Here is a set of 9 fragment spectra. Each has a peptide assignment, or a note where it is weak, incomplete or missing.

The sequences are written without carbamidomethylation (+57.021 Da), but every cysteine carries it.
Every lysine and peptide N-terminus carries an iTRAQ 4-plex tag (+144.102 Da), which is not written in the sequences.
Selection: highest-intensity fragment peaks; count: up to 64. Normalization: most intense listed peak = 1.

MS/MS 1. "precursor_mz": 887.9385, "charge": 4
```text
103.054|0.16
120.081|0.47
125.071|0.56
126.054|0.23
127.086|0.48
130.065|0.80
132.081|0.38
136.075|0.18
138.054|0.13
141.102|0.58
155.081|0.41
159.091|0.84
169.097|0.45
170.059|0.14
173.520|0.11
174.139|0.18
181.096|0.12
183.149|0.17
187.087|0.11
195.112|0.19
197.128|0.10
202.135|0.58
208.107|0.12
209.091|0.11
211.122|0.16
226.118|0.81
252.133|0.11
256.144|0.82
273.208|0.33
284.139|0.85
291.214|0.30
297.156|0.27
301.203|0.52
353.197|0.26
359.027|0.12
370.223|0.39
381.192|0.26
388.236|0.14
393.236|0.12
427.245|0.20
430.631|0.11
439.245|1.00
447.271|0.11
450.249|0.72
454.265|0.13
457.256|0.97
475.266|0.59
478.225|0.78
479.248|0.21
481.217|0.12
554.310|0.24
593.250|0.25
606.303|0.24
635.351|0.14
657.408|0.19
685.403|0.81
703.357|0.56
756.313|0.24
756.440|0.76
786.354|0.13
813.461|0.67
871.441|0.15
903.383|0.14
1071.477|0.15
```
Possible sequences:
- GVSSPIAGPAQPPPWPQPAPWSQPAFYDSSER [probable, 90%]
Modifications: only the fixed ones | Backbone bonds with an ion: 12 of 31 | Species: Homo sapiens | Observed mass: 3547.725 Da | Order taken from the database: P5-I6, P9-Q23, P24-A25, S29-R32
Interpreted peaks: 478.23 is y4 | 593.25 is y5 | 756.31 is y6 | 903.38 is y7 | 1071.48 is y9 | 202.14 is b1 | 301.20 is b2 | 388.24 is b3 | 475.27 is b4 | 685.40 is b6 | 756.44 is b7 | 813.46 is b8 | 370.22 is b3-H2O | 457.26 is b4-H2O | 554.31 is b5-H2O | 174.14 is a1 | 273.21 is a2 | 447.27 is a4 | 657.41 is a6 | 127.09 is internal GP-CO | 141.10 is internal PA-CO | 155.08 is internal GP | 169.10 is internal PA | 195.11 is internal PP | 226.12 is internal QP | 256.14 is internal PW-CO | 284.14 is internal PW | 297.16 is internal PAQ | 381.19 is internal PPW | 606.30 is internal PPWPQ | 703.36 is internal PPPWPQ | 120.08 is imm F | 136.08 is imm Y | 159.09 is imm W

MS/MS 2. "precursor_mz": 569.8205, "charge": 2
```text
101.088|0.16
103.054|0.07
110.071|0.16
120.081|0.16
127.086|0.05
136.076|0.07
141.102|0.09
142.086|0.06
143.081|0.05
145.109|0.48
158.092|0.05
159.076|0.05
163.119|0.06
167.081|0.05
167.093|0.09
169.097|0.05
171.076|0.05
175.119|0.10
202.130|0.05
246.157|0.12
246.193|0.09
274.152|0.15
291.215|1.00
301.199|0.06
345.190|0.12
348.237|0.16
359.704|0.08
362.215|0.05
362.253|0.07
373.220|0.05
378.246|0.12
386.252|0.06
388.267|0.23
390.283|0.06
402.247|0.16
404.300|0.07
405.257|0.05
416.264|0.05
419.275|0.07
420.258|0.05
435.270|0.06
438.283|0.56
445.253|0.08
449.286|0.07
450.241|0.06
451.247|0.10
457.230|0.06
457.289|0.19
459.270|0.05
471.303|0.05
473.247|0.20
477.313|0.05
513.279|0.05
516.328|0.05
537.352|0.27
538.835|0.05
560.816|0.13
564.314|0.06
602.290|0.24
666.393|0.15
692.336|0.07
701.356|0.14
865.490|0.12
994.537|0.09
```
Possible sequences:
- EAQEVFK [confident, 98%]
Modifications: only the fixed ones | Backbone bonds with an ion: 6 of 6 | Species: Homo sapiens | Observed mass: 1137.626 Da | Order taken from the database: none
Interpreted peaks: 291.22 is y1 | 438.28 is y2 | 537.35 is y3 | 666.39 is y4 | 865.49 is y6 | 274.15 is b1 | 345.19 is b2 | 473.25 is b3 | 602.29 is b4 | 701.36 is b5 | 246.16 is a1 | 445.25 is a3 | 560.82 is parent-H2O²⁺ | 120.08 is imm F | 145.11 is cleaved tag

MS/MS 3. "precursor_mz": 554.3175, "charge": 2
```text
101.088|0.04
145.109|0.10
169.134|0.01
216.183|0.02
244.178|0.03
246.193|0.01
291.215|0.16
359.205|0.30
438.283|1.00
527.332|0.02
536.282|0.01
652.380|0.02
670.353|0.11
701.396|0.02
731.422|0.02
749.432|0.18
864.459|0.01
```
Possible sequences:
- DVPTYPK [possible, 60%]
- VDPTYPK [unlikely, 20%]
Observed mass: 1106.620 Da
Interpreted peaks (top candidate): 291.22 is y1 | 652.38 is y4 | 749.43 is y5 | 359.21 is b2 | 731.42 is y5-H2O | 145.11 is cleaved tag

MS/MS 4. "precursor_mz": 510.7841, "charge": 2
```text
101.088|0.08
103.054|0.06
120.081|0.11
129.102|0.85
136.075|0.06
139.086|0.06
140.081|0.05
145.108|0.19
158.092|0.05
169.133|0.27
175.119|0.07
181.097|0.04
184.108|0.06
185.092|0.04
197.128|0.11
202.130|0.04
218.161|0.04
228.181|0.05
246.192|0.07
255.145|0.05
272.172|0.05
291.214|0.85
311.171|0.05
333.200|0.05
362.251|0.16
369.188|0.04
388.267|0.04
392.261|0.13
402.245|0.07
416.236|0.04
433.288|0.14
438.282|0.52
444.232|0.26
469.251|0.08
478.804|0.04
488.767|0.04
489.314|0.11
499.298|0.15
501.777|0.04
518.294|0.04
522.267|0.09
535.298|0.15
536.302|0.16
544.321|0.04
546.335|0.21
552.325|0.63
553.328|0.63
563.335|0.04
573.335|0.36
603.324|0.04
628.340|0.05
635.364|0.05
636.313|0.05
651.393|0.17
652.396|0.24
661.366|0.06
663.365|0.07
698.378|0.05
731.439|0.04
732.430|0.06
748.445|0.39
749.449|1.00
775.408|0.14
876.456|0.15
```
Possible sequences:
- TFEINPR [probable, 90%]
Modifications: only the fixed ones | Backbone bonds with an ion: 5 of 6 | Observed mass: 1019.554 Da | Order taken from the database: I4-N5
Interpreted peaks: 175.12 is y1 | 272.17 is y2 | 499.30 is y4 | 628.34 is y5 | 775.41 is y6 | 522.27 is b3 | 158.09 is y1-NH3 | 255.15 is y2-NH3 | 369.19 is y3-NH3 | 218.16 is a1 | 501.78 is parent-H2O²⁺ | 120.08 is imm F | 145.11 is cleaved tag

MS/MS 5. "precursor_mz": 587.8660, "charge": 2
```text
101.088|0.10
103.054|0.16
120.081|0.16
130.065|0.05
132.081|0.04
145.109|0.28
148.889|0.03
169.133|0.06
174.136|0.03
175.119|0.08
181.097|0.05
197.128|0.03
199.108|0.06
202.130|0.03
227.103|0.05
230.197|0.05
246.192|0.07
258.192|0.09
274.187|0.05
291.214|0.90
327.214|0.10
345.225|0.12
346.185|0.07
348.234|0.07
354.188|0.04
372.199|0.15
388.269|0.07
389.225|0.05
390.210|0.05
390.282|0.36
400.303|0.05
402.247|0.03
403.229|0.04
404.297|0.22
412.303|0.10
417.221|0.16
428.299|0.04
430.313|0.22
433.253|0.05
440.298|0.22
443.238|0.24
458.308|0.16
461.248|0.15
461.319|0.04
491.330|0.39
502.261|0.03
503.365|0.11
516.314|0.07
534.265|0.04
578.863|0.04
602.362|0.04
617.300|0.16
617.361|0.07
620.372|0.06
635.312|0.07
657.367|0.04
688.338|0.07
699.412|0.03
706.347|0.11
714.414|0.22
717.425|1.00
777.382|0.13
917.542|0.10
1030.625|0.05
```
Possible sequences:
- ISLPESLK [confident, 99%]
Modifications: only the fixed ones | Backbone bonds with an ion: 7 of 7 | Observed mass: 1173.717 Da | Order taken from the database: none
Interpreted peaks: 291.21 is y1 | 404.30 is y2 | 491.33 is y3 | 620.37 is y4 | 717.43 is y5 | 917.54 is y7 | 258.19 is b1 | 345.23 is b2 | 458.31 is b3 | 274.19 is y1-NH3 | 602.36 is y4-H2O | 699.41 is y5-H2O | 327.21 is b2-H2O | 440.30 is b3-H2O | 230.20 is a1 | 430.31 is a3 | 578.86 is parent-H2O²⁺ | 199.11 is internal PE-CO | 227.10 is internal PE | 145.11 is cleaved tag

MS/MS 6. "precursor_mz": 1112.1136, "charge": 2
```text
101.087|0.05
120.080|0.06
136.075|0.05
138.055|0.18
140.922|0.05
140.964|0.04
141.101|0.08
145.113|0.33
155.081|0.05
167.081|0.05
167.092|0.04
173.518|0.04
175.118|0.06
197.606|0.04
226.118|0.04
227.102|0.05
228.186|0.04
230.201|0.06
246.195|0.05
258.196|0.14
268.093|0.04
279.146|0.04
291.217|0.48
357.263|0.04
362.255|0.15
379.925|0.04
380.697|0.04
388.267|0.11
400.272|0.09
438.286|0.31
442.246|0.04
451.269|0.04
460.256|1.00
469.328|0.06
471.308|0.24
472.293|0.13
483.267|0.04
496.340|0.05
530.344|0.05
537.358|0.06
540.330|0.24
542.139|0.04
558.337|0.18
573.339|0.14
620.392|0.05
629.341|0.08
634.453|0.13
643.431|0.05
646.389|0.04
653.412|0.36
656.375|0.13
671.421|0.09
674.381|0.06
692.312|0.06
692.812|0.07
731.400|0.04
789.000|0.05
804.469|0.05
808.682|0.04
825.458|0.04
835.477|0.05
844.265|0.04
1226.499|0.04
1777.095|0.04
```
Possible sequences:
- ISDLTTNLAEEEEKAK [probable, 90%]
Modifications: only the fixed ones | Backbone bonds with an ion: 6 of 15 | Species: Homo sapiens | Observed mass: 2222.213 Da | Order taken from the database: S2-D3, T5-E13
Interpreted peaks: 291.22 is y1 | 362.26 is y2 | 634.45 is y3 | 258.20 is b1 | 460.26 is b3 | 573.34 is b4 | 442.25 is b3-H2O | 656.38 is b5-H2O | 230.20 is a1

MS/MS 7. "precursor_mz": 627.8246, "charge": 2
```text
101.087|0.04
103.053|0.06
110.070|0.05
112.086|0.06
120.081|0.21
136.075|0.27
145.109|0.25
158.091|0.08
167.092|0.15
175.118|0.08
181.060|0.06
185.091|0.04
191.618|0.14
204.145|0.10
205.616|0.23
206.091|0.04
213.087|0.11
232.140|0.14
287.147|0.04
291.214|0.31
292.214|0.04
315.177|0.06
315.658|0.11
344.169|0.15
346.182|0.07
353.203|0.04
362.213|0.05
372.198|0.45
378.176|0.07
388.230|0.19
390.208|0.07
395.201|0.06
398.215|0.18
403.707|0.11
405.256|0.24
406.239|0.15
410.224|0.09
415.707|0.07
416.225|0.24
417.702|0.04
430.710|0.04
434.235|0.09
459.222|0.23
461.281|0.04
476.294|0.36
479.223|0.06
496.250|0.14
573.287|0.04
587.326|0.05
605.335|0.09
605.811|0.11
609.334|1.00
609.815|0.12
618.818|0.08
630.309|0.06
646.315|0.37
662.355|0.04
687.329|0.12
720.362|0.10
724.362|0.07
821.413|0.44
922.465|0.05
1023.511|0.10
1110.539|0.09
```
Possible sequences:
- STTPDITGYR [confident, 99%]
Modifications: only the fixed ones | Backbone bonds with an ion: 8 of 9 | Species: Homo sapiens | Observed mass: 1253.635 Da | Order taken from the database: G8-Y9
Interpreted peaks: 175.12 is y1 | 395.20 is y3 | 496.25 is y4 | 609.33 is y5 | 724.36 is y6 | 821.41 is y7 | 922.47 is y8 | 1023.51 is y9 | 232.14 is b1 | 434.24 is b3 | 646.32 is b5 | 158.09 is y1-NH3 | 378.18 is y3-NH3 | 479.22 is y4-NH3 | 315.18 is b2-H2O | 416.23 is b3-H2O | 204.15 is a1 | 406.24 is a3 | 618.82 is parent-H2O²⁺ | 185.09 is internal PD-CO | 213.09 is internal PD | 112.09 is imm R-NH3 | 136.08 is imm Y | 145.11 is cleaved tag

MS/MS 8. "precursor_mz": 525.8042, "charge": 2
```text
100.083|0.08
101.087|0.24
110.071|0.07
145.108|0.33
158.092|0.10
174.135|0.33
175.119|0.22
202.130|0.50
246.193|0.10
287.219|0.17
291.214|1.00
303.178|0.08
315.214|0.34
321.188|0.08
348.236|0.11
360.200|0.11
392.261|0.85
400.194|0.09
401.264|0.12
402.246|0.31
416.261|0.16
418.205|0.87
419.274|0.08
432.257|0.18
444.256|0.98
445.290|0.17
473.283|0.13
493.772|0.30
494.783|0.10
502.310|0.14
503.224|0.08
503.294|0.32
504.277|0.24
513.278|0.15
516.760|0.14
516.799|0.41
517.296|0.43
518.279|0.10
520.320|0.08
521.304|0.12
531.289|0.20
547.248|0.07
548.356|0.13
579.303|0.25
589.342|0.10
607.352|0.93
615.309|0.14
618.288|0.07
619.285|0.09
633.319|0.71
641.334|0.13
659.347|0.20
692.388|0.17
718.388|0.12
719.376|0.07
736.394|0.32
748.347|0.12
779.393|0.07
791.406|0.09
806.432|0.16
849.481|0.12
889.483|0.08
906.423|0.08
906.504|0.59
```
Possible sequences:
- GLESQTK [confident, 99%]
Modifications: only the fixed ones | Backbone bonds with an ion: 6 of 6 | Observed mass: 1049.594 Da | Order taken from the database: none
Interpreted peaks: 291.21 is y1 | 392.26 is y2 | 520.32 is y3 | 607.35 is y4 | 736.39 is y5 | 849.48 is y6 | 202.13 is b1 | 315.21 is b2 | 444.26 is b3 | 531.29 is b4 | 659.35 is b5 | 502.31 is y3-H2O | 503.29 is y3-NH3 | 589.34 is y4-H2O | 718.39 is y5-H2O | 513.28 is b4-H2O | 641.33 is b5-H2O | 174.14 is a1 | 287.22 is a2 | 416.26 is a3 | 516.80 is parent-H2O²⁺ | 517.30 is parent-NH3²⁺ | 145.11 is cleaved tag

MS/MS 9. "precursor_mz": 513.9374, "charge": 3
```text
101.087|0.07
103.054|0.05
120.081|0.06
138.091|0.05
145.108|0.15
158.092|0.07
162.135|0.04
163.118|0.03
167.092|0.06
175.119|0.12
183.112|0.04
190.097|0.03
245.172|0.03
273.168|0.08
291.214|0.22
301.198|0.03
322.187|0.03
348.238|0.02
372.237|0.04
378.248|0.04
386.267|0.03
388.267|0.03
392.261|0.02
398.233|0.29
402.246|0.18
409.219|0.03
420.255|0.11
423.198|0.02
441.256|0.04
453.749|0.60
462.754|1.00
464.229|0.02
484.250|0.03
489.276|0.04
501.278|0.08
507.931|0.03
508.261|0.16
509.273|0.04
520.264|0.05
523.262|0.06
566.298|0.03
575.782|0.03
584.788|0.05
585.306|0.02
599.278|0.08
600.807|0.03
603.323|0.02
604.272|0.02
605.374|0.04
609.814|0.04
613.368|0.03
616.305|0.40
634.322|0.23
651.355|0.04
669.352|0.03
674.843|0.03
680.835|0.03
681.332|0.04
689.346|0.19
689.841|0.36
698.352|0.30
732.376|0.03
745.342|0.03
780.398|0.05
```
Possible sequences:
- QVEDEKNSFR [confident, 99%]
Modifications: only the fixed ones | Backbone bonds with an ion: 9 of 9 | Species: Homo sapiens | Observed mass: 1538.790 Da | Order taken from the database: none
Interpreted peaks: 175.12 is y1 | 322.19 is y2 | 409.22 is y3 | 523.26 is y4 | 398.23 is y5²⁺ | 462.75 is y6²⁺ | 520.26 is y7²⁺ | 584.79 is y8²⁺ | 634.32 is y9²⁺ | 273.17 is b1 | 372.24 is b2 | 501.28 is b3 | 616.31 is b4 | 745.34 is b5 | 509.27 is b6²⁺ | 566.30 is b7²⁺ | 609.81 is b8²⁺ | 158.09 is y1-NH3 | 453.75 is y6-H2O²⁺ | 575.78 is y8-H2O²⁺ | 484.25 is b3-NH3 | 599.28 is b4-NH3 | 600.81 is b8-H2O²⁺ | 245.17 is a1 | 507.93 is parent-H2O³⁺ | 508.26 is parent-NH3³⁺ | 402.25 is internal EK | 603.32 is internal EKNS | 120.08 is imm F | 145.11 is cleaved tag

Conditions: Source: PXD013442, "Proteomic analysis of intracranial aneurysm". Source organism: Homo sapiens. Recorded for this sample: material: brain vessel tissue; groups in itraq mix: control and three intracranial aneurysm subgroups (pooled). The proteins had been digested by trypsin. The spectra come from LTQ Orbitrap, and fragmentation was by HCD.